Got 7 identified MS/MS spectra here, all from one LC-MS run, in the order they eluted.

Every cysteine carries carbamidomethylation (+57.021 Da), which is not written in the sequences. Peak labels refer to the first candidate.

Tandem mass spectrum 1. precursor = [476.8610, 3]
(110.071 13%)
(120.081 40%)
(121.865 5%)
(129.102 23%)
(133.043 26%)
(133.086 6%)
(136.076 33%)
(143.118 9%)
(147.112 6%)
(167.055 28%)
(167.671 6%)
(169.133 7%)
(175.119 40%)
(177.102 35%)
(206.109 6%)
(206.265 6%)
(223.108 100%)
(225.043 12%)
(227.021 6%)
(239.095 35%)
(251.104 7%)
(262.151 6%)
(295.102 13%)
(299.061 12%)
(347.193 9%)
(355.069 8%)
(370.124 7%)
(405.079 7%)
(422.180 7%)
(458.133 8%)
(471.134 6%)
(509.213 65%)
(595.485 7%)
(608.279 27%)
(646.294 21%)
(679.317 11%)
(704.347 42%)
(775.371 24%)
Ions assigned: 175.119 -> y1 +R | 262.151 -> y2 +S | 422.180 -> y3 +C | 509.213 -> y4 +S | 608.279 -> y5 +V | 679.317 -> y6 +A | 458.133 -> b4-NH3 | 133.043 -> Imm-C(cam)
Proposed peptides: {"QACDMGSAVSCSR": "almost certain"}
Elemental formula: C52H89N19O22S3; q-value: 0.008; Protein: Putative beta-lactamase HcpE (hcpE, O25021)

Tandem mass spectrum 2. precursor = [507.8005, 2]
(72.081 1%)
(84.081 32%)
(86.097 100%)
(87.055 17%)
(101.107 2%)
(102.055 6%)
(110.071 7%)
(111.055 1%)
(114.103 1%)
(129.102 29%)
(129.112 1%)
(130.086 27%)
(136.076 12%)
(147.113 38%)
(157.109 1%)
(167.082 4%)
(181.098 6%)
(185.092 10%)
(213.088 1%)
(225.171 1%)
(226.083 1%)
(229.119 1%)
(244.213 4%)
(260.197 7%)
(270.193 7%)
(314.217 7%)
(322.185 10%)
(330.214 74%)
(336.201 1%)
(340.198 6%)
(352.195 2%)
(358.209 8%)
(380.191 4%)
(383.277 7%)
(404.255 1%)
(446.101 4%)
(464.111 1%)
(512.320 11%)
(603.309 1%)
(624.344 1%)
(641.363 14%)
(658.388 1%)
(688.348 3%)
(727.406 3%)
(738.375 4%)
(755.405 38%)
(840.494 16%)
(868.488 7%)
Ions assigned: 147.113 -> y1 +K | 260.197 -> y2 +I | 270.193 -> b2 +RL | 383.277 -> b3 +I | 512.320 -> b4 +E | 641.363 -> b5 +E | 755.405 -> b6 +N | 868.488 -> b7 +I | 129.102 -> y1-H2O | 130.086 -> y1-NH3 | 727.406 -> y6-H2O | 738.375 -> b6-NH3 | 129.112 -> a1 | 840.494 -> a7 | 84.081 -> Imm-K-NH3 | 86.097 -> Imm-L/I | 87.055 -> Imm-N | 101.107 -> Imm-K | 102.055 -> Imm-E
Proposed peptides: {"RLIEENIK": "almost certain"}
Elemental formula: C44H79N13O14; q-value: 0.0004; Protein: Recombination protein RecR (recR, P56214)

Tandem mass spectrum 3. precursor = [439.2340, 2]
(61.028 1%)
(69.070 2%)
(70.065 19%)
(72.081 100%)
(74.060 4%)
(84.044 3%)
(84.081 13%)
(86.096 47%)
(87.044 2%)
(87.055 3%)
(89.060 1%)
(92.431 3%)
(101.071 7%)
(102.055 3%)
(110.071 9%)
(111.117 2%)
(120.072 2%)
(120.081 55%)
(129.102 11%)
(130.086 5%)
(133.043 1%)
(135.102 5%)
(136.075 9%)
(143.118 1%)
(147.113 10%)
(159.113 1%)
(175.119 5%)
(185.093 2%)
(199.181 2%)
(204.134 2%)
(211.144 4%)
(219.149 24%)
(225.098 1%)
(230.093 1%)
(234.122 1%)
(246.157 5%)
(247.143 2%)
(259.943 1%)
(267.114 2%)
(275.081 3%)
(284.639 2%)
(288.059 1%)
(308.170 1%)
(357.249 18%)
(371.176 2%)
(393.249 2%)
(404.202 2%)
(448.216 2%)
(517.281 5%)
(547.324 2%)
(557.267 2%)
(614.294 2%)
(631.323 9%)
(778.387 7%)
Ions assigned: 147.113 -> y1 +K | 357.249 -> y3 +PL | 517.281 -> y4 +C | 631.323 -> y5 +N | 778.387 -> y6 +F | 247.143 -> b2 +VF | 129.102 -> y1-H2O | 130.086 -> y1-NH3 | 614.294 -> y5-NH3 | 219.149 -> a2 | 211.144 -> internal PL | 275.081 -> internal NC | 371.176 -> internal CPL | 70.065 -> Imm-P | 72.081 -> Imm-V | 84.081 -> Imm-K-NH3 | 86.096 -> Imm-L/I | 87.055 -> Imm-N | 120.081 -> Imm-F | 133.043 -> Imm-C(cam)
Proposed peptides: {"VFNCPLK": "almost certain"}
Elemental formula: C40H64N10O10S; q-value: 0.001

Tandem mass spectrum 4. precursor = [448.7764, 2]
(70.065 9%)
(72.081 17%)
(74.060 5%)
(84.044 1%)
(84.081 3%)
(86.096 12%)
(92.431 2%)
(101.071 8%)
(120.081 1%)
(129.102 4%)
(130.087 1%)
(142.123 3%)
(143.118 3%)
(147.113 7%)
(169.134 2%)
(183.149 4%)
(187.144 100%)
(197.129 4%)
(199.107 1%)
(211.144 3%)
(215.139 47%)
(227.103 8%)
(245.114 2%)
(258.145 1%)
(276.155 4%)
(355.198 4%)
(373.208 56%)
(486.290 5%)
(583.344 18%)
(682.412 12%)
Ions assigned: 147.113 -> y1 +K | 276.155 -> y2 +E | 373.208 -> y3 +P | 486.290 -> y4 +L | 583.344 -> y5 +P | 682.412 -> y6 +V | 215.139 -> b2 +TI | 129.102 -> y1-H2O | 130.087 -> y1-NH3 | 258.145 -> y2-H2O | 355.198 -> y3-H2O | 197.129 -> b2-H2O | 74.060 -> a1 | 187.144 -> a2 | 183.149 -> internal PL-CO | 199.107 -> internal PE-CO | 211.144 -> internal PL | 227.103 -> internal PE | 70.065 -> Imm-P | 72.081 -> Imm-V | 84.044 -> Imm-E-H2O | 84.081 -> Imm-K-NH3 | 86.096 -> Imm-L/I
Proposed peptides: {"TIVPLPEK": "almost certain"}
Elemental formula: C42H73N9O12; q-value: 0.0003; Protein: Lysine--tRNA ligase (lysS, P56126)

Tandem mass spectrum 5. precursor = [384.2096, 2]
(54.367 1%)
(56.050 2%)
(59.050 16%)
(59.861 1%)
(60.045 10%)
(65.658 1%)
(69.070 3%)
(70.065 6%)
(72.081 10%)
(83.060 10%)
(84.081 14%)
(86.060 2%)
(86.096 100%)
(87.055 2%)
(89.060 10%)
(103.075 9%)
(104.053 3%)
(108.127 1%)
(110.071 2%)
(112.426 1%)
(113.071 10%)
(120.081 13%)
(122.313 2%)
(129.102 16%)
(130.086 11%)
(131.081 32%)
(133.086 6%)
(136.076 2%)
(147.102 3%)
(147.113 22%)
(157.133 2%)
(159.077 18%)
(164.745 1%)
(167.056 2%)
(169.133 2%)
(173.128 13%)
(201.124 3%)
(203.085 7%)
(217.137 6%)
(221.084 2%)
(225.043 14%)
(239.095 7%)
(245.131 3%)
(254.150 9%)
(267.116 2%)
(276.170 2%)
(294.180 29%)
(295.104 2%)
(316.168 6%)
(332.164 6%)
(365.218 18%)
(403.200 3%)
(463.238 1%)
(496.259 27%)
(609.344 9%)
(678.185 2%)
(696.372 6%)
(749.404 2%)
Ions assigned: 147.113 -> y1 +K | 294.180 -> y2 +F | 365.218 -> y3 +A | 496.259 -> y4 +M | 609.344 -> y5 +I | 696.372 -> y6 +S | 159.077 -> b2 +AS | 403.200 -> b4 +IM | 129.102 -> y1-H2O | 130.086 -> y1-NH3 | 276.170 -> y2-H2O | 254.150 -> b3-H2O | 131.081 -> a2 | 173.128 -> internal SI-CO | 201.124 -> internal SI | 203.085 -> internal MA | 217.137 -> internal IM-CO | 245.131 -> internal IM | 316.168 -> internal IMA | 332.164 -> internal SIM | 463.238 -> internal IMAF | 60.045 -> Imm-S | 84.081 -> Imm-K-NH3 | 86.096 -> Imm-L/I | 104.053 -> Imm-M | 120.081 -> Imm-F
Proposed peptides: {"ASIMAFK": "almost certain"}
Elemental formula: C35H58N8O9S; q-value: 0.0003

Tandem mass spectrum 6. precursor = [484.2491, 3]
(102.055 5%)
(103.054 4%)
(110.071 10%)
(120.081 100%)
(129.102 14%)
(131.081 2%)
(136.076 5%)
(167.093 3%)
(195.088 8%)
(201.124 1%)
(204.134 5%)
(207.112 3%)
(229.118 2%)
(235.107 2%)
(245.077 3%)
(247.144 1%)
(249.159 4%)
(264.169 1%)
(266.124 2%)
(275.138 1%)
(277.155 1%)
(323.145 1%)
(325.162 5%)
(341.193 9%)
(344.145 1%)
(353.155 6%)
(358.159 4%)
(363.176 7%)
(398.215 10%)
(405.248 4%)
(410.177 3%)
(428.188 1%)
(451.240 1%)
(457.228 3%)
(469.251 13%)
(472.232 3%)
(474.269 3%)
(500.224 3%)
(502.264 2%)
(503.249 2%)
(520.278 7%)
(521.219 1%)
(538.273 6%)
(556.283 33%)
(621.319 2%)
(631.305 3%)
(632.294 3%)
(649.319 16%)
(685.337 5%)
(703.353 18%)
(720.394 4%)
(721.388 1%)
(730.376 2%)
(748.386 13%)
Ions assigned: 204.134 -> y2 +GK | 341.193 -> y3 +H | 398.215 -> y4 +G | 469.251 -> y5 +A | 556.283 -> y6 +S | 703.353 -> y7 +F | 405.248 -> b3 +KYI | 520.278 -> b4 +D | 649.319 -> b5 +E | 325.162 -> b5²⁺ | 748.386 -> b6 +V | 129.102 -> y1-H2O | 538.273 -> y6-H2O | 685.337 -> y7-H2O | 457.228 -> y9-H2O²⁺ | 275.138 -> b2-NH3 | 502.264 -> b4-H2O | 503.249 -> b4-NH3 | 631.305 -> b5-H2O | 632.294 -> b5-NH3 | 730.376 -> b6-H2O | 264.169 -> a2 | 621.319 -> a5 | 720.394 -> a6 | 167.093 -> internal GH-CO | 195.088 -> internal GH | 201.124 -> internal ID-CO | 207.112 -> internal FS-CO | 229.118 -> internal ID | 235.107 -> internal FS | 245.077 -> internal DE | 247.144 -> internal VF | 249.159 -> internal YI-CO | 266.124 -> internal AGH | 277.155 -> internal YI | 323.145 -> internal AGHG | 344.145 -> internal DEV | 353.155 -> internal SAGH | 358.159 -> internal IDE | 102.055 -> Imm-E | 110.071 -> Imm-H | 120.081 -> Imm-F | 136.076 -> Imm-Y
Proposed peptides: {"KYIDEVFSAGHGK": "almost certain"}
Elemental formula: C66H99N17O20; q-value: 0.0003

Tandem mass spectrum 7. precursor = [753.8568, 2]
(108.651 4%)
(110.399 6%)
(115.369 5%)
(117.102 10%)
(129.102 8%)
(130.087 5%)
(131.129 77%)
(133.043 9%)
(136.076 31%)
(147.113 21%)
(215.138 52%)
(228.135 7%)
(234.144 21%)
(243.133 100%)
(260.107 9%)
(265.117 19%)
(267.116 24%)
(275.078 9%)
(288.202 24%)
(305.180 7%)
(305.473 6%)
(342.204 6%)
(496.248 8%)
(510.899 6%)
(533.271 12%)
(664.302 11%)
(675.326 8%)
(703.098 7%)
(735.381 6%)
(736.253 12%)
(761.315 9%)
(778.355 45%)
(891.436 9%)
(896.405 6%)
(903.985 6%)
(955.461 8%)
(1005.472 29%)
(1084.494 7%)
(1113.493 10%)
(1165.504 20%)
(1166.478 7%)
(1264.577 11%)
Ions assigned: 147.113 -> y1 +K | 234.144 -> y2 +S | 305.180 -> y3 +A | 533.271 -> y5 +NN | 664.302 -> y6 +M | 778.355 -> y7 +N | 891.436 -> y8 +I | 1005.472 -> y9 +N | 1165.504 -> y10 +C | 1264.577 -> y11 +V | 243.133 -> b2 +LE | 342.204 -> b3 +V | 129.102 -> y1-H2O | 130.087 -> y1-NH3 | 761.315 -> y7-NH3 | 215.138 -> a2 | 228.135 -> internal NI | 260.107 -> internal VC | 275.078 -> internal CN | 133.043 -> Imm-C(cam)
Proposed peptides: {"LEVCNINMNNASK": "almost certain"}
Elemental formula: C60H103N19O22S2; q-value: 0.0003

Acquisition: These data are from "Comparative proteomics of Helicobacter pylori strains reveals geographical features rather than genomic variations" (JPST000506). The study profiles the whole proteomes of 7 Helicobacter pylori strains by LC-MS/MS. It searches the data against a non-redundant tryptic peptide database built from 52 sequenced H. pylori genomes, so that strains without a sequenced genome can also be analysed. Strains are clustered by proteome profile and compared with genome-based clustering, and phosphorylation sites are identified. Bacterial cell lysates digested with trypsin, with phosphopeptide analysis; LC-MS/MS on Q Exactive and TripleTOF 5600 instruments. Conditions of this sample: organism: Helicobacter pylori. The digesting enzyme was trypsin.